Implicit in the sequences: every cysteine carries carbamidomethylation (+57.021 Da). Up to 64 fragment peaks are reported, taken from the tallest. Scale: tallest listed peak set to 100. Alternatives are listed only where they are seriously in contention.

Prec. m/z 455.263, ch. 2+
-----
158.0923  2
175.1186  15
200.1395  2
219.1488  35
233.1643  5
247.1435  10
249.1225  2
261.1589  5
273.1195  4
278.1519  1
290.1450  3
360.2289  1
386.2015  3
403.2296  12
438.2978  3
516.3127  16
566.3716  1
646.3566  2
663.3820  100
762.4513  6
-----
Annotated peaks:
* 175.12 = y1
* 290.15 = y2
* 403.23 = y3
* 516.31 = y4
* 663.38 = y5
* 762.45 = y6
* 247.14 = b2
* 158.09 = y1-NH3
* 273.12 = y2-NH3
* 386.20 = y3-NH3
* 646.36 = y5-NH3
* 219.15 = a2
* 233.16 = internal-FL-CO
* 261.16 = internal-FL
* 360.23 = internal-VFL
Rank 1: FVFLLDR
Estimated confidence: 0.99
Elemental formula: C45H68N10O10; Matched intensity: 96%; Organism: Homo sapiens; Residues the ladder does not order: none

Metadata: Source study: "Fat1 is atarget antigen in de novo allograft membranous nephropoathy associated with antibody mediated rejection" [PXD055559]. Source species: Homo sapiens. The study searched for the target antigen of PLA2R-negative de novo membranous nephropathy in kidney allografts by laser microdissection of glomeruli and mass spectrometry. Glomeruli from de novo membranous nephropathy cases with concurrent antibody-mediated rejection were analysed. Recorded for this sample: material: kidney allograft glomeruli (laser-microdissected, FFPE). The proteins were cleaved with trypsin. The data come from Q Exactive.